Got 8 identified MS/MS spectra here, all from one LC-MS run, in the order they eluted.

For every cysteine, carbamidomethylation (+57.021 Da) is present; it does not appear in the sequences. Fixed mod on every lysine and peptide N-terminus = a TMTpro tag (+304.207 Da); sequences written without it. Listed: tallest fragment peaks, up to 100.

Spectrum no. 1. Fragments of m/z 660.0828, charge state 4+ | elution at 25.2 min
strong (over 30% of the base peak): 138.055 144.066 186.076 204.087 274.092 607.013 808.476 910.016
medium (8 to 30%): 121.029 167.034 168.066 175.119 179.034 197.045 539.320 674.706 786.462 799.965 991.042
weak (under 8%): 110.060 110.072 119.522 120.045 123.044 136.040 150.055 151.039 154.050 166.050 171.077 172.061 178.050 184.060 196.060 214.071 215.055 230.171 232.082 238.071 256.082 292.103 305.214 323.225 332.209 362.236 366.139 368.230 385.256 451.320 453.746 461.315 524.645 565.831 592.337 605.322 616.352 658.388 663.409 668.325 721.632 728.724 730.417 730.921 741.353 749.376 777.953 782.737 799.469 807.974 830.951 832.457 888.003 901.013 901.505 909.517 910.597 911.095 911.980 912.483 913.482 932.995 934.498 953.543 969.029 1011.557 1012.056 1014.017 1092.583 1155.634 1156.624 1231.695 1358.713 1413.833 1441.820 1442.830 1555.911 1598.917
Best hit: RTTPPTTATPIR plus O-linked sugar of composition HexNAc2Hex2NeuAc1 (+1021.360 Da), site not determined (prob. 90%)
Assigned peaks:
| m/z | ion |
|---|---|
| 175.12 | y1 |
| 385.26 | y3 |
| 658.39 | y6 |
| 953.54 | y9 |
| 1155.63 | y11 |
| 461.32 | b1 |
| 663.41 | b3 |
| 332.21 | b3++ |
| 565.83 | b8++ |
| 1231.70 | b9 |
| 616.35 | b9++ |
| 368.23 | y3-NH3 |
| 138.06 | HexNAc fragment oxonium |
| 144.07 | HexNAc fragment oxonium |
| 168.07 | HexNAc-2H2O oxonium |
| 186.08 | HexNAc-H2O oxonium |
| 204.09 | HexNAc oxonium |
| 274.09 | NeuAc-H2O oxonium |
| 292.10 | NeuAc oxonium |
| 366.14 | HexHexNAc oxonium |
| 607.01 | Y1+++ |
| 808.48 | Y0++ |
| 910.02 | Y1++ |
| 305.21 | whole tag |

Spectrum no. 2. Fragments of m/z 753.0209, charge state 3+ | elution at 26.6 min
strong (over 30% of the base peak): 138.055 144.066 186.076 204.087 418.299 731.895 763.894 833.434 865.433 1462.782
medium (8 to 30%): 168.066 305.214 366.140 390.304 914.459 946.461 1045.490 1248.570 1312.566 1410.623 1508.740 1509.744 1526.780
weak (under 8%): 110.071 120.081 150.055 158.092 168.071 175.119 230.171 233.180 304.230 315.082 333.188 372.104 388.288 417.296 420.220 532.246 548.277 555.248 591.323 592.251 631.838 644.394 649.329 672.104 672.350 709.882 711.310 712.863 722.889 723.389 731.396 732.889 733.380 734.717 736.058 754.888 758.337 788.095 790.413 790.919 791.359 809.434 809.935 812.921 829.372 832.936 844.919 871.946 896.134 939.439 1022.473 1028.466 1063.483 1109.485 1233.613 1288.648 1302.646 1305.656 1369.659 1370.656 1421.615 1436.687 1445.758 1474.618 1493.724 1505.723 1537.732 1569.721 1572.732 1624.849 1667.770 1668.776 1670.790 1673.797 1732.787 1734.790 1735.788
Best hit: LPEM[+15.9949]STQSASR with O-linked sugar of composition HexNAc2Hex2 (+730.264 Da) (unlocalised) (prob. 90%)
Assigned peaks:
| m/z | ion |
|---|---|
| 175.12 | y1 |
| 333.19 | y3 |
| 420.22 | y4 |
| 548.28 | y5 |
| 649.33 | y6 |
| 1109.49 | y10 |
| 555.25 | y10++ |
| 418.30 | b1 |
| 644.39 | b3 |
| 158.09 | y1-NH3 |
| 1045.49 | y10-CH4SO |
| 390.30 | a1 |
| 138.06 | HexNAc fragment oxonium |
| 144.07 | HexNAc fragment oxonium |
| 168.07 | HexNAc-2H2O oxonium |
| 186.08 | HexNAc-H2O oxonium |
| 204.09 | HexNAc oxonium |
| 366.14 | HexHexNAc oxonium |
| 763.89 | Y0++ |
| 865.43 | Y1++ |
| 1526.78 | Y0 |
| 305.21 | whole tag |

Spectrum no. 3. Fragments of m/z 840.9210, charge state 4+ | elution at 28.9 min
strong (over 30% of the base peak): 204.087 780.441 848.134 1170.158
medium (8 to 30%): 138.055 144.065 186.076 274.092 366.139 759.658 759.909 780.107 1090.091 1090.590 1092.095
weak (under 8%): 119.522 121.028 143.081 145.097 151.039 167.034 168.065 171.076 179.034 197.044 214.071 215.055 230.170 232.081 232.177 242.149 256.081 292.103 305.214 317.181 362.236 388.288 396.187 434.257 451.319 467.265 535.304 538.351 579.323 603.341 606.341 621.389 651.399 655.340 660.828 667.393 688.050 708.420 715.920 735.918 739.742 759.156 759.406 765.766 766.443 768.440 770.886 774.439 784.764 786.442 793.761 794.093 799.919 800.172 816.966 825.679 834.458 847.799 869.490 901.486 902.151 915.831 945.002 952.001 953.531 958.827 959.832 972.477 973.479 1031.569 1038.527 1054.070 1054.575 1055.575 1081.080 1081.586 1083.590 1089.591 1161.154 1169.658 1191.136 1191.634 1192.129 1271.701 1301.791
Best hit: ETATTTEKTTESK with O-linked sugar of composition HexNAc2Hex2NeuAc1 (+1021.360 Da); the site is not settled (prob. 90%)
Assigned peaks:
| m/z | ion |
|---|---|
| 451.32 | y1 |
| 538.35 | y2 |
| 667.39 | y3 |
| 768.44 | y4 |
| 869.49 | y5 |
| 1301.79 | y6 |
| 651.40 | y6++ |
| 715.92 | y7++ |
| 766.44 | y8++ |
| 816.97 | y9++ |
| 953.53 | y12++ |
| 434.26 | b1 |
| 535.30 | b2 |
| 606.34 | b3 |
| 1038.53 | b7 |
| 735.92 | b8++ |
| 786.44 | b9++ |
| 901.49 | b11++ |
| 945.00 | b12++ |
| 138.06 | HexNAc fragment oxonium |
| 144.07 | HexNAc fragment oxonium |
| 168.07 | HexNAc-2H2O oxonium |
| 186.08 | HexNAc-H2O oxonium |
| 204.09 | HexNAc oxonium |
| 274.09 | NeuAc-H2O oxonium |
| 292.10 | NeuAc oxonium |
| 366.14 | HexHexNAc oxonium |
| 780.44 | Y0+++ |
| 848.13 | Y1+++ |
| 1170.16 | Y0++ |
| 1271.70 | Y1++ |
| 305.21 | whole tag |

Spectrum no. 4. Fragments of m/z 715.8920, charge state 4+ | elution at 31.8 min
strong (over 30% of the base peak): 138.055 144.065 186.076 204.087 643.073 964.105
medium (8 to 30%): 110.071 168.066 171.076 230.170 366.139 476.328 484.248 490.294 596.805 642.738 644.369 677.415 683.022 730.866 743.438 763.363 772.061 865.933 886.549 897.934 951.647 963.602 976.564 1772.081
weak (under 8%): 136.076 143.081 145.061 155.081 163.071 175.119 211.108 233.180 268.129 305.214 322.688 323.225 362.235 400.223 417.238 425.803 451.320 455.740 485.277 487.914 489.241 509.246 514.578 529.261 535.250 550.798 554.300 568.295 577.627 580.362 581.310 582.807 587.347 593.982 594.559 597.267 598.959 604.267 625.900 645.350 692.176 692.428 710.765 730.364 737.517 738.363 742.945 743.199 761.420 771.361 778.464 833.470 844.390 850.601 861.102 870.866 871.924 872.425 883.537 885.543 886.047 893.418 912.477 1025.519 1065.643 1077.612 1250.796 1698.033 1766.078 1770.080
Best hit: KLTPTTPEK plus O-linked sugar of composition HexNAc3Hex2 (+933.344 Da), site not determined (prob. 90%)
Assigned peaks:
| m/z | ion |
|---|---|
| 451.32 | y1 |
| 580.36 | y2 |
| 677.42 | y3 |
| 778.46 | y4 |
| 976.56 | y6 |
| 1077.61 | y7 |
| 737.52 | b1 |
| 850.60 | b2 |
| 425.80 | b2++ |
| 951.65 | b3 |
| 476.33 | b3++ |
| 1250.80 | b6 |
| 625.90 | b6++ |
| 138.06 | HexNAc fragment oxonium |
| 144.07 | HexNAc fragment oxonium |
| 168.07 | HexNAc-2H2O oxonium |
| 186.08 | HexNAc-H2O oxonium |
| 204.09 | HexNAc oxonium |
| 366.14 | HexHexNAc oxonium |
| 643.07 | Y0+++ |
| 710.77 | Y1+++ |
| 964.11 | Y0++ |
| 1065.64 | Y1++ |
| 305.21 | whole tag |

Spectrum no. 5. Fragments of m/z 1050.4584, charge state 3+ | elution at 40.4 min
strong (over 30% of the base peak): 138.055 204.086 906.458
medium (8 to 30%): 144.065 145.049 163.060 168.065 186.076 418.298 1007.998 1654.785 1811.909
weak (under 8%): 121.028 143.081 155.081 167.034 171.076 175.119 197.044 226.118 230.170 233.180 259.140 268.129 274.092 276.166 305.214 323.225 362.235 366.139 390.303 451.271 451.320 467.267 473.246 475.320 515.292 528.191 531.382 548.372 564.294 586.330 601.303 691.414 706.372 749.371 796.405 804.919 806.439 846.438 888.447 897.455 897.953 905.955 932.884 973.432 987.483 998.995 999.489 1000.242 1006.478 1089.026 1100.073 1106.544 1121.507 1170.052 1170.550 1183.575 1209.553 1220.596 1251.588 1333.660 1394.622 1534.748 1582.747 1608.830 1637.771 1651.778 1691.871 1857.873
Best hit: ILCDNADN[+1540.5285]ITR (prob. 90%)
Modified residues: an N-glycan of composition HexNAc2Hex7 on N8
Mass error: -0.4 ppm
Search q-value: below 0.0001
Protein match: Peroxidasin homolog (PXDN, Q92626)
Residues whose order the peaks leave open: N5-D7
Assigned peaks:
| m/z | ion |
|---|---|
| 175.12 | y1 |
| 276.17 | y2 |
| 418.30 | b1 |
| 531.38 | b2 |
| 691.41 | b3 |
| 806.44 | b4 |
| 1106.54 | b7 |
| 1220.60 | b8 |
| 259.14 | y2-NH3 |
| 390.30 | a1 |
| 138.06 | HexNAc fragment oxonium |
| 144.07 | HexNAc fragment oxonium |
| 168.07 | HexNAc-2H2O oxonium |
| 186.08 | HexNAc-H2O oxonium |
| 204.09 | HexNAc oxonium |
| 366.14 | HexHexNAc oxonium |
| 528.19 | Hex2HexNAc oxonium |
| 804.92 | Y0++ |
| 906.46 | Y1++ |
| 1008.00 | Y2++ |
| 1089.03 | Y3++ |
| 1170.05 | Y4++ |
| 1608.83 | Y0 |
| 1811.91 | Y1 |
| 305.21 | whole tag |
| 1170.55 | Y4++ M+1 |

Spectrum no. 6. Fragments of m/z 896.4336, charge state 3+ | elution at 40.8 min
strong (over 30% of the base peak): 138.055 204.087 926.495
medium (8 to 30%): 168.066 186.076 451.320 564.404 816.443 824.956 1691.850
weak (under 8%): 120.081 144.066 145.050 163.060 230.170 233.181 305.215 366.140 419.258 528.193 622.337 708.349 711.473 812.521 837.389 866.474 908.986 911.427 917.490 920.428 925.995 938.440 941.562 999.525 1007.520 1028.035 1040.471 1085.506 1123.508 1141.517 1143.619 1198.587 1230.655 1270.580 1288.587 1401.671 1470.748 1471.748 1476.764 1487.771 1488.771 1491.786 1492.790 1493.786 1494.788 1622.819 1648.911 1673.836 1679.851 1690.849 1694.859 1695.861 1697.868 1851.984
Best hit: N[+1038.3751]SSDETFLK (prob. 90%)
Modified residues: an N-glycan of composition HexNAc2Hex3Fuc1 on N1
Mass error: +2.7 ppm
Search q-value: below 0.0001
Protein match: Transmembrane glycoprotein NMB (GPNMB, Q14956)
Residues whose order the peaks leave open: S3-D4
Assigned peaks:
| m/z | ion |
|---|---|
| 451.32 | y1 |
| 564.40 | y2 |
| 711.47 | y3 |
| 812.52 | y4 |
| 941.56 | y5 |
| 1143.62 | y7 |
| 1230.66 | y8 |
| 419.26 | b1 |
| 708.35 | b4 |
| 837.39 | b5 |
| 938.44 | b6 |
| 1085.51 | b7 |
| 1198.59 | b8 |
| 920.43 | b6-H2O |
| 138.06 | HexNAc fragment oxonium |
| 144.07 | HexNAc fragment oxonium |
| 168.07 | HexNAc-2H2O oxonium |
| 186.08 | HexNAc-H2O oxonium |
| 204.09 | HexNAc oxonium |
| 366.14 | HexHexNAc oxonium |
| 528.19 | Hex2HexNAc oxonium |
| 824.96 | Y0++ |
| 926.50 | Y1++ |
| 999.53 | Y1+Fuc++ |
| 1028.04 | Y2++ |
| 1648.91 | Y0 |
| 1851.98 | Y1 |
| 120.08 | imm F |
| 305.22 | whole tag |

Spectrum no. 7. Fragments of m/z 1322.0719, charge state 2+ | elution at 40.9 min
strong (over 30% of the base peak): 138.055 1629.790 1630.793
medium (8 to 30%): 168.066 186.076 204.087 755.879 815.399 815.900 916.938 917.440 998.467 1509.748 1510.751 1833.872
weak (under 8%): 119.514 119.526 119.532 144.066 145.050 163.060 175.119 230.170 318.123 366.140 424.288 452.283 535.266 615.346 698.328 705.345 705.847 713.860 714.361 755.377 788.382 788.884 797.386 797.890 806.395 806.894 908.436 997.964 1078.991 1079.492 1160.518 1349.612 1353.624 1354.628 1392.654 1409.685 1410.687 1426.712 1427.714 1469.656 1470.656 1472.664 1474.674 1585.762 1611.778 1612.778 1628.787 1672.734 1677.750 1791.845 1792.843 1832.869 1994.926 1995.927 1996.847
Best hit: FYN[+1216.4229]YTVCR (prob. 90%)
Modified residues: an N-glycan of composition HexNAc2Hex5 on N3
Mass error: +1.1 ppm
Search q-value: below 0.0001
Protein match: Extracellular sulfatase Sulf-1 (SULF1, Q8IWU6)
Residues whose order the peaks leave open: T5-C7
Assigned peaks:
| m/z | ion |
|---|---|
| 175.12 | y1 |
| 535.27 | y4 |
| 698.33 | y5 |
| 452.28 | b1 |
| 615.35 | b2 |
| 318.12 | y2-NH3 |
| 424.29 | a1 |
| 138.06 | HexNAc fragment oxonium |
| 144.07 | HexNAc fragment oxonium |
| 168.07 | HexNAc-2H2O oxonium |
| 186.08 | HexNAc-H2O oxonium |
| 204.09 | HexNAc oxonium |
| 366.14 | HexHexNAc oxonium |
| 713.86 | Y0++ |
| 815.40 | Y1++ |
| 916.94 | Y2++ |
| 997.96 | Y3++ |
| 1078.99 | Y4++ |
| 1426.71 | Y0 |
| 1629.79 | Y1 |
| 1832.87 | Y2 |
| 1994.93 | Y3 |
| 714.36 | Y0++ M+1 |
| 815.90 | Y1++ M+1 |
| 1427.71 | Y0 M+1 |
| 1630.79 | Y1 M+1 |

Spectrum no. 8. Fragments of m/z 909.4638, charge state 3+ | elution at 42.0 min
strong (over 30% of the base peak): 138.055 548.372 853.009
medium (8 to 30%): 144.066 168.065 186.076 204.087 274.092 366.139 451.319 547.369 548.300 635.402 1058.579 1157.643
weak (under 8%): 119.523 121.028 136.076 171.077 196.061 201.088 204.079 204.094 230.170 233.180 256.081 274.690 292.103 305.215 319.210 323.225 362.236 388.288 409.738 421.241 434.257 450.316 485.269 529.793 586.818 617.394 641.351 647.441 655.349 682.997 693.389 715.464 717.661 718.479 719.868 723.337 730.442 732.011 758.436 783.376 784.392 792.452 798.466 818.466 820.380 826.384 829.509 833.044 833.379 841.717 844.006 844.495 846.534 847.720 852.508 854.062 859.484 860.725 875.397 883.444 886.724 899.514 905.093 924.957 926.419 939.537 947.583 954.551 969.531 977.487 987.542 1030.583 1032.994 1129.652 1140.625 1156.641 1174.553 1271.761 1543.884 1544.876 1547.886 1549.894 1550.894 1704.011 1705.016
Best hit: ENPLT[+1021.3598]QAVPK (prob. 90%)
Modified residues: O-linked sugar of composition HexNAc2Hex2NeuAc1 on T5
Mass error: +1.1 ppm
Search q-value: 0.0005
Protein match: Complement component C7 (C7, P10643)
Residues whose order the peaks leave open: P3-L4
Assigned peaks:
| m/z | ion |
|---|---|
| 451.32 | y1 |
| 548.37 | y2 |
| 274.69 | y2++ |
| 647.44 | y3 |
| 718.48 | y4 |
| 846.53 | y5 |
| 947.58 | y6 |
| 1271.76 | y9 |
| 434.26 | b1 |
| 548.30 | b2 |
| 758.44 | b4 |
| 859.48 | b5 |
| 987.54 | b6 |
| 1058.58 | b7 |
| 1157.64 | b8 |
| 829.51 | y5-NH3 |
| 969.53 | b6-H2O |
| 1140.63 | b8-NH3 |
| 730.44 | a4 |
| 1030.58 | a7 |
| 1129.65 | a8 |
| 138.06 | HexNAc fragment oxonium |
| 144.07 | HexNAc fragment oxonium |
| 168.07 | HexNAc-2H2O oxonium |
| 186.08 | HexNAc-H2O oxonium |
| 204.09 | HexNAc oxonium |
| 274.09 | NeuAc-H2O oxonium |
| 292.10 | NeuAc oxonium |
| 366.14 | HexHexNAc oxonium |
| 853.01 | Y0++ |
| 954.55 | Y1++ |
| 1705.02 | Y0 |
| 305.22 | whole tag |

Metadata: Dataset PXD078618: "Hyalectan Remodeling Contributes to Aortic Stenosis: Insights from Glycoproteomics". Species: Homo sapiens. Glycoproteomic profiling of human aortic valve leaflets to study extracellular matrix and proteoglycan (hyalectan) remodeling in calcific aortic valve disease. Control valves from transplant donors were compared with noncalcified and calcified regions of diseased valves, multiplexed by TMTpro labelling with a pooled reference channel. Guanidine HCl extracts of valve leaflets; reduction, alkylation, trypsin/LysC digestion, C18 cleanup, TMTpro 16plex labelling, HILIC-Z glycopeptide enrichment into 16 fractions; nanoLC C18 on Orbitrap Ascend with HCD-alt-EThcD. Recorded for this sample: material: aortic valve leaflet; extract: guanidine HCl extract, glycopeptide enriched (HILIC-Z); multiplexed groups: control valve, noncalcified and calcified regions of diseased valve, pooled reference. Proteolysis was carried out with trypsin. These are HCD spectra acquired on Orbitrap Ascend.